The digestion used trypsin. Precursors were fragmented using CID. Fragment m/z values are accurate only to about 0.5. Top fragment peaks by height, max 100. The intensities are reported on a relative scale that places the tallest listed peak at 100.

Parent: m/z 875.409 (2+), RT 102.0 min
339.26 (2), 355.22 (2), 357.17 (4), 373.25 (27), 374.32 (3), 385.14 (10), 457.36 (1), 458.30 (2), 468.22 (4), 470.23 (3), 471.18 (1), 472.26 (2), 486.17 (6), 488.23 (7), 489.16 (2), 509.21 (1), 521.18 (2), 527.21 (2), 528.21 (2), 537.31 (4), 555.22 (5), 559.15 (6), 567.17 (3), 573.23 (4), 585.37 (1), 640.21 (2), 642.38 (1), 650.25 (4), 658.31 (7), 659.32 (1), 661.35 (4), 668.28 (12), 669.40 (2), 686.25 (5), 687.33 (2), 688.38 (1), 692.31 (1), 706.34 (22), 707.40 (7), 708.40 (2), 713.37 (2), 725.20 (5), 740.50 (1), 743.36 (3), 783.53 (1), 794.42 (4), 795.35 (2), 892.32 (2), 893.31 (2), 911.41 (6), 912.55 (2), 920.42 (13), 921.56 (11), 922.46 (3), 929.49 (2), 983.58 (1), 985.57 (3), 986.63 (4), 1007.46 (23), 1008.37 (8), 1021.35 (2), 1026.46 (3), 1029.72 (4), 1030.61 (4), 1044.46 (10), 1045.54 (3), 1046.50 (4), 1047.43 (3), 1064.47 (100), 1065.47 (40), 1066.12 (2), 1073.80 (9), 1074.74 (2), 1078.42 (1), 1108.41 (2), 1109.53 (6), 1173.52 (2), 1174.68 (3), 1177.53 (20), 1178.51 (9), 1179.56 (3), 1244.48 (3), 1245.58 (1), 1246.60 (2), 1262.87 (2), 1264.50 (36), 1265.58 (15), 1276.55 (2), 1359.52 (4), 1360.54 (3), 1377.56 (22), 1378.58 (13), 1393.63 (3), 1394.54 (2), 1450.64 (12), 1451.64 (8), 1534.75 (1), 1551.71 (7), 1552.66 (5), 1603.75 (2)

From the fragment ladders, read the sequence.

Precursor m/z 875.409, charge 2+, neutral mass 1748.803 Da.

y ladder from the C-terminus, baseline water + proton = 19.018:
y? 373.25: +354.23 = a gap, not read here
y? 488.23: +114.98 = D
y? 559.15: +70.92 = A
y? 706.34: +147.19 = F
y? 920.42: +214.08 = maybe D + V, or L/I + T; order not shown
y? 1007.46: +87.04 = S
y? 1064.47: +57.01 = G
y? 1177.53: +113.06 = L/I
y? 1264.50: +86.97 = S
y? 1393.63: +129.13 = E
y? 1450.64: +57.01 = G
y? 1551.71: +101.07 = T
MH+ exceeds the last y ion by 198.10, corresponding to maybe P + T, or V + V; order not shown

The b ions, taken from the N-terminus, build up from a proton (1.007):
b? 357.17: +356.16 = a gap, not read here
b? 486.17: +129.00 = E
b? 573.23: +87.06 = S
b? 686.25: +113.02 = L/I
b? 743.36: +57.11 = G
b? 929.49: +186.13 = maybe W, or A + D, or E + G, or S + V; order not shown
b? 1044.46: +114.97 = D
b? 1377.56: +333.10 = maybe F + W, or M(+15.99) + W; order not shown
What is left from the last b ion to MH+ less water: 354.24 = a gap, not read here

Joining the ladders at b 929.49 and y 920.42: 99.09 = V

Putting the steps together: [gap 198.10]TGESLGSVDFAD[gap 354.23]. This is not a full sequence. Any L could be I.

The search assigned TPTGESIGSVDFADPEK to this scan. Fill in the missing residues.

198.10 = TP (calculated 198.100)
354.23 = PEK (calculated 354.190)
Peptide mass: 1748.810 Da (calculated).

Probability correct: 99%
Labelled peaks: 373.25 y3+, 488.23 y4+, 559.15 y5+, 706.34 y6+, 920.42 y8+, 1007.46 y9+, 1064.47 y10+, 1177.53 y11+, 1264.50 y12+, 1393.63 y13+, 1450.64 y14+, 1551.71 y15+, 357.17 b4+, 486.17 b5+, 573.23 b6+, 686.25 b7+, 743.36 b8+, 929.49 b10+, 1044.46 b11+, 1377.56 b14+, 470.23 y4-H2O+, 1046.50 y10-H2O+, 468.22 b5-H2O+, 555.22 b6-H2O+, 668.28 b7-H2O+, 911.41 b10-H2O+, 1026.46 b11-H2O+, 1244.48 b13-H2O+, 1359.52 b14-H2O+, 658.31 a7+, 374.32 y3+ isotope, 489.16 y4+ isotope, 669.40 b7-H2O+ isotope, 687.33 b7+ isotope, 707.40 y6+ isotope, 912.55 b10-H2O+ isotope, 1008.37 y9+ isotope, 1045.54 b11+ isotope, 1065.47 y10+ isotope, 1178.51 y11+ isotope, 1245.58 b13-H2O+ isotope, 1265.58 y12+ isotope, 1360.54 b14-H2O+ isotope, 1378.58 b14+ isotope, 1394.54 y13+ isotope, 1451.64 y14+ isotope, 1552.66 y15+ isotope